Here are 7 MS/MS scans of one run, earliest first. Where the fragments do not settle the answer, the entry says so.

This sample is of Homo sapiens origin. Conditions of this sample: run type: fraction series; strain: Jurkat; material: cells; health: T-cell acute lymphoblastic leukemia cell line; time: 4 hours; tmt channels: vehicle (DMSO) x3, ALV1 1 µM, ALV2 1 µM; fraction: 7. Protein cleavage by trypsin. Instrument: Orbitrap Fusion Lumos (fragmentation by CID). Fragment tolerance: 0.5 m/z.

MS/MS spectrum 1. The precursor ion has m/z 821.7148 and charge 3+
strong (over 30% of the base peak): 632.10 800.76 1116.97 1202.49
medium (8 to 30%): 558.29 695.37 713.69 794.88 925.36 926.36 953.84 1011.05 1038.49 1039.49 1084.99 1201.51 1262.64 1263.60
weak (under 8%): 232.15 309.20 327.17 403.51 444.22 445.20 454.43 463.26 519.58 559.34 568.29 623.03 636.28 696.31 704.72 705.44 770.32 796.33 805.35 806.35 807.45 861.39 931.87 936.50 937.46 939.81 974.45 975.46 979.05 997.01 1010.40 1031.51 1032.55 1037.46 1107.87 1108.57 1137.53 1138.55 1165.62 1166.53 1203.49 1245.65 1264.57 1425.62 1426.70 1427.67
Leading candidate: [TMT6plex]-DM[Oxidation]GSC[Carbamidomethyl]EIYPQTIQHNPN[Deamidated]GR
Confidence: high
Modifications: a TMT 6/10/11-plex tag on the N-terminus, oxidation on M2, carbamidomethylation on C5 and deamidation on N17; Observed mass: 2462.123 Da
Marked peaks: y2 (232.15), y4 (444.22), y5 (558.29), y6 (695.37), y8 (936.50), y9 (1037.46), y10 (1165.62), y11 (1262.64), y11++ (632.10), y12 (1425.62), b4 (636.28), b5 (796.33), b6 (925.36), b7 (1038.49), b8 (1201.51), b10 (1426.70), b14++ (953.84), b17++ (1116.97), y7-H2O (805.35), y7-NH3 (806.35), y11-NH3 (1245.65), y12++ or b10++ (713.69), y4 iso1 (445.20), y5 iso1 (559.34), y6 iso1 (696.31), y7-NH3 iso1 (807.45), b6 iso1 (926.36), y8 iso1 (937.46), b7 iso1 (1039.49), y10 iso1 (1166.53), b10 iso1 (1427.67)

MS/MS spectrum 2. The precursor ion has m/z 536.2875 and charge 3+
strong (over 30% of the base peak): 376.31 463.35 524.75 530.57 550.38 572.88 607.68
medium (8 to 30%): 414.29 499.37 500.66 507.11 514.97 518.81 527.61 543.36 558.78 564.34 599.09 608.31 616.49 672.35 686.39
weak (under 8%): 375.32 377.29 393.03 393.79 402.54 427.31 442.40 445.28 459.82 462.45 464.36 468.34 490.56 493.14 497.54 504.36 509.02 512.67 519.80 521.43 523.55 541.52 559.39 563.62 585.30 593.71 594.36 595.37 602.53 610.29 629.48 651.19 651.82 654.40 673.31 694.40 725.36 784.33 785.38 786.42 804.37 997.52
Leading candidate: [TMT6plex]-AIEENN[Ammonia-loss]NFSK[TMT6plex]
Confidence: low
Lower-ranked matches: [TMT6plex]-ALEENN[Ammonia-loss]NFSK[TMT6plex] [very low]; [TMT6plex]-AIEENNN[Ammonia-loss]FSK[TMT6plex] [very low]
Observed mass: 1605.841 Da
Marked peaks (first sequence): y1 (376.31), y2 (463.35), y6++ (468.34), b2 (414.29), b3 (543.36), b4 (672.35), b5 (786.42), b5++ (393.79), b7 (997.52), b7++ (499.37), b8++ (572.88), b9++ (616.49), y2-H2O (445.28), prec-H2O+++ (530.57), y1 iso1 (377.29), y2 iso1 (464.36), b4 iso1 (673.31)

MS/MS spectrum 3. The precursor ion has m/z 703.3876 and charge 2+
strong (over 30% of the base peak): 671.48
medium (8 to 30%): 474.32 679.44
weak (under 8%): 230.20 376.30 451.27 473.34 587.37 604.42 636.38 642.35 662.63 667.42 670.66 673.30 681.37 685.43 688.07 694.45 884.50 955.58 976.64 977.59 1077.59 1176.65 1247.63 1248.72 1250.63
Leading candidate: [TMT6plex]-TANALALAM[Oxidation]ER
Confidence: low
Observed mass: 1404.761 Da
Marked peaks: b7 (884.50), b8 (955.58), prec-H2O++ (694.45)

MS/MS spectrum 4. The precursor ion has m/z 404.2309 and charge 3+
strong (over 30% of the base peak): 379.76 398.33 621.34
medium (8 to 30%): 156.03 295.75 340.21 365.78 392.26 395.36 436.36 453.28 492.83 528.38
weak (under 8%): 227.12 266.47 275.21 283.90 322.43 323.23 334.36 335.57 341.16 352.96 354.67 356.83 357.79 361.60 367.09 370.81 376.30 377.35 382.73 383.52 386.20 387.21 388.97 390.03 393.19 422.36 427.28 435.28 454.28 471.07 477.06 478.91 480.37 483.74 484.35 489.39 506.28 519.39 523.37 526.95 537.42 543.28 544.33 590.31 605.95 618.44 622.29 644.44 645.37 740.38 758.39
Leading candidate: [TMT6plex]-YLDHLLAH
Confidence: high
Modifications: a TMT 6/10/11-plex tag on the N-terminus; Observed mass: 1209.671 Da; Cleavage: one end was not made by the enzyme
Marked peaks: y1 (156.03), y3 (340.21), y4 (453.28), y5++ (295.75), b2 (506.28), b3 (621.34), b4 (758.39), b4++ (379.76), b5++ (436.36), b6++ (492.83), b7++ (528.38), prec-H2O+++ (398.33), y4 iso1 (454.28), b3 iso1 (622.29)

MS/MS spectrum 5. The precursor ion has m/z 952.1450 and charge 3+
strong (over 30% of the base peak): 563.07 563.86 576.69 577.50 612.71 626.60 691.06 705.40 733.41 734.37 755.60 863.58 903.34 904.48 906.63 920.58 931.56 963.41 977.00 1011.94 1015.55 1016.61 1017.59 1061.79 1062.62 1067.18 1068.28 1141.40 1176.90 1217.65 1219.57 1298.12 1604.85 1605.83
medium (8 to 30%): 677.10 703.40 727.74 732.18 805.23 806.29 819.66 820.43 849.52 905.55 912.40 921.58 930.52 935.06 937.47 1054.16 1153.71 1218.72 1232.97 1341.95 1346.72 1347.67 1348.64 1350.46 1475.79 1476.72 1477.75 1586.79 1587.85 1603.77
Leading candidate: [TMT6plex]-S[Formyl]YGPAPGAGHVQEESNLSLQALESR
Confidence: very low
Observed mass: 2853.413 Da
Marked peaks: y6 (703.40), y8 (903.34), y9 (1016.61), y11 (1217.65), y12 (1346.72), y13 (1475.79), y14 (1603.77), y20++ (1061.79), b5 (733.41), b9 (1015.55), b11++ (626.60), b14++ (819.66), b22++ (1232.97), y14-NH3 (1586.79), a8 (930.52), b5 iso1 (734.37), y9 iso1 (1017.59), y11 iso1 (1218.72), y14-NH3 iso1 (1587.85)

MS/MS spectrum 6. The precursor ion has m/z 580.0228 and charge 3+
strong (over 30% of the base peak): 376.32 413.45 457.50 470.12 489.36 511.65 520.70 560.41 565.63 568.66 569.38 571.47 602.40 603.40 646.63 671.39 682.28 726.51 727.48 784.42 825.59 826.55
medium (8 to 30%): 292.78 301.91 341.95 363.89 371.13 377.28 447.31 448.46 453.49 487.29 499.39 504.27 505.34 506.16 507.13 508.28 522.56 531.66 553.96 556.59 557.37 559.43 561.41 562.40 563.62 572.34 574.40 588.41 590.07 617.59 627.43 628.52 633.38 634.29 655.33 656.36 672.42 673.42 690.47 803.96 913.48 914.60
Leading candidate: [TMT6plex]-LGVQVVIT[Dehydrated]DPEK[TMT6plex]
Confidence: low
Lower-ranked matches: [TMT6plex]-LGVQVVITD[Dehydrated]PEK[TMT6plex] [low]
These differ only in where the modification sits.
Observed mass: 1737.047 Da
Marked peaks (first sequence): y1 (376.32), y2 (505.34), y3 (602.40), y3++ (301.91), y6 (913.48), y6++ (457.50), y7++ (507.13), y8++ (556.59), b3 (499.39), b4 (627.43), b5 (726.51), b6 (825.59), b6++ (413.45), b7++ (470.12), b8++ (511.65), b10++ (617.59), b11++ (682.28), prec-H2O+++ (574.40), y1 iso1 (377.28)

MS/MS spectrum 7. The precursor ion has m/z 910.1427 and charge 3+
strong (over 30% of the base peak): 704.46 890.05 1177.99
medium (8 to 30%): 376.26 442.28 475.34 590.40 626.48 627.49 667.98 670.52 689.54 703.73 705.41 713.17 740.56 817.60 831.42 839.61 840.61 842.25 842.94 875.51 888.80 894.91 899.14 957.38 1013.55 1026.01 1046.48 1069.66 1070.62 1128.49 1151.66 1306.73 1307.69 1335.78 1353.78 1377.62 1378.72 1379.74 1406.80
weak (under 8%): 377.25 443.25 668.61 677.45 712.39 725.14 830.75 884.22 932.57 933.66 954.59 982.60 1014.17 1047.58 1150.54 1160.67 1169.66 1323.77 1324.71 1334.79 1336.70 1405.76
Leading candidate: [TMT6plex]-VIAINVDDPD[Dehydrated]AANYNDINDVK[TMT6plex]
Confidence: medium
Lower-ranked matches: [TMT6plex]-VIAINVDD[Dehydrated]PDAANYNDINDVK[TMT6plex] [very low]
These differ only in where the modification sits.
Observed mass: 2727.406 Da
Marked peaks (first sequence): y1 (376.26), y2 (475.34), y3 (590.40), y4 (704.46), y5 (817.60), y6 (932.57), y7 (1046.48), y9 (1323.77), b2 (442.28), b4 (626.48), b5 (740.56), b6 (839.61), b7 (954.59), b8 (1069.66), b11 (1334.79), b11++ (667.98), b12 (1405.76), b12++ (703.73), b14++ (842.25), b15++ (899.14), y9-NH3 (1306.73), b15-H2O++ (890.05), y1 iso1 (377.25), b2 iso1 (443.25), b4 iso1 (627.49), y4 iso1 (705.41), b6 iso1 (840.61), y7 iso1 (1047.58), b8 iso1 (1070.62), y9-NH3 iso1 (1307.69), y9 iso1 (1324.71)